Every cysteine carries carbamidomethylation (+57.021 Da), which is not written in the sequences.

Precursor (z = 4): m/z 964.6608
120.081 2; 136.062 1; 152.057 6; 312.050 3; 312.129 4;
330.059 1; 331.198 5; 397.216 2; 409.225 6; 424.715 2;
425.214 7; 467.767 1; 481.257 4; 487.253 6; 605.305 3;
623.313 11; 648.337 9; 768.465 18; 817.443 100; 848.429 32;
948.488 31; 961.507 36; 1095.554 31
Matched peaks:
* 120.081 = immonium F
* 312.129 = b3
* 331.198 = y3
* 409.225 = y8²⁺
* 424.715 = b9²⁺
* 425.214 = b4
* 481.257 = b10²⁺
* 487.253 = int. PSSSK
* 605.305 = b6-H2O
* 623.313 = b6
* 817.443 = y8
* 848.429 = b9
* 948.488 = y9
* 961.507 = b10
* 1095.554 = y10
Call: SSHLPTPAGLFDDDDNDNDEDDNNFFMPSSSKPSK
P(correct): 90%
Modified residues: none
Formula: C162H235N43O65S
Share of listed intensity explained: 87%
Cleavages seen: 9 of 34
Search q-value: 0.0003
From protein: WASH complex subunit 2 (Washc2, Q6PGL7)
Organism: Mus musculus
Measured neutral mass: 3854.614 Da

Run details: Material from Mus musculus was analysed. The sample: extract: TiO2 phosphopeptide enrichment. Digestion was done with trypsin. The mass spectrometer was Q Exactive Plus.